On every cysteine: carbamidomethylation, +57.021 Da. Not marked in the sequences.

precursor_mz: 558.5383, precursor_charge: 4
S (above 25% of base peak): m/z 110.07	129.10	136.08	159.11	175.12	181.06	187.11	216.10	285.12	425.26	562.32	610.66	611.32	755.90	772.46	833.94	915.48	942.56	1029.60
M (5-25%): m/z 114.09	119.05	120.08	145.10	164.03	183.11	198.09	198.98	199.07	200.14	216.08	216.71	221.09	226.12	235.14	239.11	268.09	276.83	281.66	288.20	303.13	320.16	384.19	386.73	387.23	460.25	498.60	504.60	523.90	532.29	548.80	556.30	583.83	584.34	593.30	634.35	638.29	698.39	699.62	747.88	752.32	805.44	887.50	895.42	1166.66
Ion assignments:
175.12: y1+ +R
288.20: y2+ +I
425.26: y3+ +H
562.32: y4+ +H
281.66: y4++
772.46: y6+ +PL
386.73: y6++
942.56: y8+ +GL
1029.60: y9+ +S
1166.66: y10+ +H
583.83: y10++
634.35: y11++ +T
698.39: y12++ +Q
755.90: y13++ +D
805.44: y14++ +V
833.94: y15++ +G
556.30: y15+++
915.48: y16++ +Y
610.66: y16+++
216.10: b2+ +SQ
303.13: b3+ +S
198.09: b2-H2O+
199.07: b2-NH3+
285.12: b3-H2O+
384.19: b4-H2O+
159.11: int(SV-CO)
187.11: int(SV)
221.09: int(YG)
239.11: int(TH)
110.07: immonium H
136.08: immonium Y
Suggested sequence: SQSVYGVDQTHSGLPLHHIR [high, 99%]
Monoisotopic mass: 2230.1243 Da | Precursor error: -0.1 ppm | Protein: CASP8 and FADD-like apoptosis regulator (CFLAR, O15519) | Protein positions: 318-337 | Organism: Homo sapiens | Observed mass: 2230.124 Da | Residues the ladder does not order: S1-Q2, G13-L14, P15-L16

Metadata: The sample comes from Homo sapiens. The experiment used HCD for fragmentation.